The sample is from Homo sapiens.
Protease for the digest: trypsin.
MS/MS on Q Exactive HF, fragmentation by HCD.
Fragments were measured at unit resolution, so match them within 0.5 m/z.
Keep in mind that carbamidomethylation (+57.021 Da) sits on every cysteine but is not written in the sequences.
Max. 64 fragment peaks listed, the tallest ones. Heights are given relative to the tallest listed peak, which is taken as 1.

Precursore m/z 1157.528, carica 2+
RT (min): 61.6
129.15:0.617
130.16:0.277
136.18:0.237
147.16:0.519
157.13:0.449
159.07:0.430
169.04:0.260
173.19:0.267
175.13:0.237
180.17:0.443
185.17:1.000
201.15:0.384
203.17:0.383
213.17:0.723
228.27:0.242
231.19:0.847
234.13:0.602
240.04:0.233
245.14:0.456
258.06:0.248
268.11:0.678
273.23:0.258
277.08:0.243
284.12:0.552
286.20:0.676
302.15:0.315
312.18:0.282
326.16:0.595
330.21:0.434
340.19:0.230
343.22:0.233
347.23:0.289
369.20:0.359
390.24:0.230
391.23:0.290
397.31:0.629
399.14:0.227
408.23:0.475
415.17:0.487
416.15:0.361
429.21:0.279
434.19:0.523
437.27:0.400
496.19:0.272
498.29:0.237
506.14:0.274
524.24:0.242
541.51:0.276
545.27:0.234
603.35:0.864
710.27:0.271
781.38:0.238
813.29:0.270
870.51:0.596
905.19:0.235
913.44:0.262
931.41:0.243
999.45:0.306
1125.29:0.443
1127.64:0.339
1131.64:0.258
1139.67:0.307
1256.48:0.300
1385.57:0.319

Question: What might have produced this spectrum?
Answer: LATEVNWDEEKECFESLSK
Conf.: very strong

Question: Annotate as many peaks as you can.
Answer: 185.17 is b2, 268.11 is b3-H2O, 286.20 is b3, 397.31 is b4-H2O, 129.15 is y1-H2O, 234.13 is y2, 870.51 is y7, 434.19 is y4, 147.16 is y1, 415.17 is b4, 157.13 is a2, 159.07 is Imm-W, 1127.64 is y9, 1385.57 is y11, 999.45 is y8, 1256.48 is y10, 347.23 is y3, 496.19 is b5-H2O, 710.27 is y6, 258.06 is a3, 545.27 is y5-H2O